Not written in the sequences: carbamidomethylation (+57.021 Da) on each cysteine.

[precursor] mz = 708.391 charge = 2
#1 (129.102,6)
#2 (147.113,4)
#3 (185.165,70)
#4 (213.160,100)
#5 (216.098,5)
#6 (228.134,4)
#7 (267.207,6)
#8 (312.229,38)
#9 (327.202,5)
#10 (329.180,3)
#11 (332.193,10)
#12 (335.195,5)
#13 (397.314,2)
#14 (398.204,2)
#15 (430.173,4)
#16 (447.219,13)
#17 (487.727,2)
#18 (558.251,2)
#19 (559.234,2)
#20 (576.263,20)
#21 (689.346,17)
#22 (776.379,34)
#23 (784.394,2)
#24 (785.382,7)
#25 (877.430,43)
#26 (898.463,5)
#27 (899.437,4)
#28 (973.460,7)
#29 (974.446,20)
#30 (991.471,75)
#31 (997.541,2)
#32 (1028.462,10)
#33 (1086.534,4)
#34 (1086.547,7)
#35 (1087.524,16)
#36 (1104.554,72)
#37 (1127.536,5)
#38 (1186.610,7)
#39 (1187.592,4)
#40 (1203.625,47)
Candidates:
1) VLVLNTSIEDNAK (99%)
Modified residues: none
Formula: C61H106N16O22
Share of listed intensity explained: 90%
Backbone bonds with an ion: 10 of 12
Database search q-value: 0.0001
From protein: Helicase SKI2W (LOC113499093, A0A7E5W3N4)
Position in protein: 868-880
Organism: Trichoplusia ni
Residues the ladder does not order: V1-L2, N11-A12
Assigned peaks: 147.113 = y1 | 332.193 = y3 | 447.219 = y4 | 576.263 = y5 | 689.346 = y6 | 776.379 = y7 | 877.430 = y8 | 991.471 = y9 | 1104.554 = y10 | 1203.625 = y11 | 213.160 = b2 | 312.229 = b3 | 129.102 = y1-H2O | 558.251 = y5-H2O | 559.234 = y5-NH3 | 973.460 = y9-H2O | 974.446 = y9-NH3 | 487.727 = y9-NH3++ | 1086.547 = y10-H2O | 1087.524 = y10-NH3 | 185.165 = a2 | 216.098 = internal NT | 228.134 = internal LN | 327.202 = internal VLN | 329.180 = internal LNT

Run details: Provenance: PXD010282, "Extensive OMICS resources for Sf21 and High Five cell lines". Organisms in this study: Spodoptera frugiperda and Trichoplusia ni. The sample: strain: High Five; material: cells; extract: tryptic peptides, high pH reversed-phase prefractionated; method: MaxQuant Andromeda peak list, HCD FTMS. Protein cleavage by trypsin. Processing: isotope clusters collapsed and converted to charge 1; other peaks left as measured.